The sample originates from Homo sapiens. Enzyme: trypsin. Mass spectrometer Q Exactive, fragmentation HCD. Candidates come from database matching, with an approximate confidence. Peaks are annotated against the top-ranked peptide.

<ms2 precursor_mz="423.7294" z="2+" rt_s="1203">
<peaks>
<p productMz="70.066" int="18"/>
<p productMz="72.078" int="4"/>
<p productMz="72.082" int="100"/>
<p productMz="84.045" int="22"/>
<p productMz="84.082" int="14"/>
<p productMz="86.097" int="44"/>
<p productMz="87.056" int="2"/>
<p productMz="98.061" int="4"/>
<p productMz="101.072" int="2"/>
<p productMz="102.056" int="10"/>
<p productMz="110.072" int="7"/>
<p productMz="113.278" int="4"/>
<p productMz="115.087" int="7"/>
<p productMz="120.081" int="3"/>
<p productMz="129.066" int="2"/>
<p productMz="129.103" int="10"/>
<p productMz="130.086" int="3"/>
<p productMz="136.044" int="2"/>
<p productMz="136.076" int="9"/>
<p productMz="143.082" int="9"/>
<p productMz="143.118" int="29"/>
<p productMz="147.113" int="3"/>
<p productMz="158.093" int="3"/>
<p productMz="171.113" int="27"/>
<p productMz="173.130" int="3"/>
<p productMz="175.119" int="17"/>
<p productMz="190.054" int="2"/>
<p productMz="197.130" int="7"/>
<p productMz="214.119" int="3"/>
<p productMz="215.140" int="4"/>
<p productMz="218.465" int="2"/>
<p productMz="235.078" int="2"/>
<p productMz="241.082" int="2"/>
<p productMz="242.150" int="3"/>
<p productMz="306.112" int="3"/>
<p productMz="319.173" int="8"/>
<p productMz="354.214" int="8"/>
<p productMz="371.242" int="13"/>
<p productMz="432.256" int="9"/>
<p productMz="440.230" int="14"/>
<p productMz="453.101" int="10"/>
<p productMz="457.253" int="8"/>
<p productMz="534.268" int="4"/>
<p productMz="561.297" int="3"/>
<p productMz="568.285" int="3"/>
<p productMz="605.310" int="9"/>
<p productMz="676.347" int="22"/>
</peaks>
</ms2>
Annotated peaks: 70.066 is immonium P, 72.082 is immonium V, 115.087 is internal AA-CO, 143.082 is internal AA, 143.118 is a2, 158.093 is y1-NH3, 171.113 is b2, 175.119 is y1, 197.130 is internal PV, 214.119 is internal AAA, 242.150 is b3, 306.112 is internal AAM(diox), 354.214 is y3-NH3, 371.242 is y3, 534.268 is y4, 605.310 is y5, 676.347 is y6
Top candidate: VAAAM(diox)PVR (prob. 90%)
Mods: dioxidation on M5; Molecular formula: C35H63N11O11S; Precursor error: +1.6 ppm; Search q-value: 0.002; Stretches of unproven order: V1-A2, P6-V7